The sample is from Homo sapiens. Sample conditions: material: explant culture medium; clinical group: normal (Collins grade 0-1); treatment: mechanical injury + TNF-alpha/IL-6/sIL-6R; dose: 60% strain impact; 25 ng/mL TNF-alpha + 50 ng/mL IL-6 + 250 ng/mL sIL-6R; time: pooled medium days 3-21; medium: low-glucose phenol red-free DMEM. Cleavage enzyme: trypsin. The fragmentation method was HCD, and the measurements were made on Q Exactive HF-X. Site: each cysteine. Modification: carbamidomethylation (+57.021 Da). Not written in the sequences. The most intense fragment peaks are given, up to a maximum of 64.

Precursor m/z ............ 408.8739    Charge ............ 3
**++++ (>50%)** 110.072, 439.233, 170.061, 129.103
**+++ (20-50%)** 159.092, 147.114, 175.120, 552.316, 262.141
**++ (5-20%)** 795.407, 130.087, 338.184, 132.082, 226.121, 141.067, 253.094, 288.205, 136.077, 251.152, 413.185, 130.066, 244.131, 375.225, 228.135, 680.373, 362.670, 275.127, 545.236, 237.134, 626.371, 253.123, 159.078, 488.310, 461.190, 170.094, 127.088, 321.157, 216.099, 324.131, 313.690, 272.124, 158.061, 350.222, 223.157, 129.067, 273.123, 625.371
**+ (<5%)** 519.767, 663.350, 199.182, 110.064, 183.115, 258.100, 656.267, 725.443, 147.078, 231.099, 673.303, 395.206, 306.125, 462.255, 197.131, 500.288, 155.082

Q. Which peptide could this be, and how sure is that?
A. WDKN[Deamidated]QITYR, probability 0.98

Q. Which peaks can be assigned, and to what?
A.
175.120: y1
338.184: y2
439.233: y3
552.316: y4
680.373: y5
795.407: y6
462.255: y7^2
519.767: y8^2
545.236: b4
273.123: b4^2
673.303: b5
321.157: y2-NH3
663.350: y5-NH3
413.185: b3-NH3
656.267: b5-NH3
136.077: immonium Y
159.092: immonium W